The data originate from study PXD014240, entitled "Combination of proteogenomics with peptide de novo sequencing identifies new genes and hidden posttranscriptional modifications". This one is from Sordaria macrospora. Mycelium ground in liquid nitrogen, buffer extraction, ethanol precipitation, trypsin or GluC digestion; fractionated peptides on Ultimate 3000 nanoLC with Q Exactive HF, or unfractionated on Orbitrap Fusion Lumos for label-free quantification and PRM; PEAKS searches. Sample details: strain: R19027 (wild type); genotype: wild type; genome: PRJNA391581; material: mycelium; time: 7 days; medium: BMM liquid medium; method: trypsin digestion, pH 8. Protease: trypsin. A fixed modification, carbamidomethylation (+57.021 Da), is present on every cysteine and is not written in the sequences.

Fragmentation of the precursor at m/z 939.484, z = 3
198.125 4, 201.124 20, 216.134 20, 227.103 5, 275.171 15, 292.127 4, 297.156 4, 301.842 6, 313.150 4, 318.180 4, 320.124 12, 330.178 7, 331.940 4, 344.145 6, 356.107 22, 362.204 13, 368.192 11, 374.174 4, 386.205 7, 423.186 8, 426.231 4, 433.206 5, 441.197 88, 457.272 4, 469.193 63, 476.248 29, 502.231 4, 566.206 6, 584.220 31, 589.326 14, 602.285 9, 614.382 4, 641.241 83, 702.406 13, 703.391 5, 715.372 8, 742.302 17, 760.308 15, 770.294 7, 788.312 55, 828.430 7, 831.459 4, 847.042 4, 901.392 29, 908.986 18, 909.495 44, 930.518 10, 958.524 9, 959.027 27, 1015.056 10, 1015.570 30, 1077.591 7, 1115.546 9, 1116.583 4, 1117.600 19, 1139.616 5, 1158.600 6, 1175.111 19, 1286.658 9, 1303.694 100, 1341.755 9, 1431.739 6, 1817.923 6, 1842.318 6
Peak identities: {"y2 +KQ": 275.171, "y3 +S": 362.204, "y4 +N": 476.248, "y5 +I": 589.326, "y6 +I": 702.406, "y7 +E": 831.459, "y8 +V": 930.518, "y9 +F": 1077.591, "y11 +PE": 1303.694, "y17^2": 908.986, "y18^2 +V": 958.524, "y19^2 +L": 1015.056, "b3 +[Glu->pyro-Glu]-EED": 356.107, "b4 +I": 469.193, "b5 +D": 584.220, "b6 +G": 641.241, "b7 +F": 788.312, "b8 +L": 901.392, "y11-NH3": 1286.658, "b5-H2O": 566.206, "b7-H2O": 770.294, "a4": 441.197, "internal SK-H2O": 198.125, "internal SL": 201.124, "internal SK": 216.134, "internal PE": 227.103, "internal GFL": 318.180, "internal DGF": 320.124, "internal NSK": 330.178, "internal DID": 344.145, "internal IDGF": 433.206, "internal PEFVE": 602.285}
Best hit: [Glu->pyro-Glu]-EEDIDGFLVGGASLKPEFVEIINSKQ [fair]
Measured neutral mass: 2815.430 Da